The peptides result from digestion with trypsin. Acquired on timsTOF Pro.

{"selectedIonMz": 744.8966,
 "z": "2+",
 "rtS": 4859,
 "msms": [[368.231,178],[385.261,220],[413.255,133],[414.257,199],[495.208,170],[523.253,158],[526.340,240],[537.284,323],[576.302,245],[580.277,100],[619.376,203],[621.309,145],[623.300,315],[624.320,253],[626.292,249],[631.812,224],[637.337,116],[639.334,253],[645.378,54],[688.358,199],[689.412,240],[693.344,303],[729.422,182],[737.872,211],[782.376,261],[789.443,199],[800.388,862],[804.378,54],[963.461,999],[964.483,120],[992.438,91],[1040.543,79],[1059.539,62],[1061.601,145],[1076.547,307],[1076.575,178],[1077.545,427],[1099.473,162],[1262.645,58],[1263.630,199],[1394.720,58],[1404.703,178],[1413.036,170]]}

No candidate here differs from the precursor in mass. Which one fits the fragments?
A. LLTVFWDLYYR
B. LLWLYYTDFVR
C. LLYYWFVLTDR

LLWLYYTDFVR, choice B. Count of matched b and y ions: 3 for A, 10 for B and 3 for C.

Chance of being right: 99%
Peak annotations:
y7: 963.461
y6: 800.388
y9-NH3++: 623.300
y8: 1076.547
y6-H2O: 782.376
b4: 526.340
b5: 689.412
y9++: 631.812
a3: 385.261
y10++: 688.358
b3: 413.255
y5: 637.337
y9: 1262.645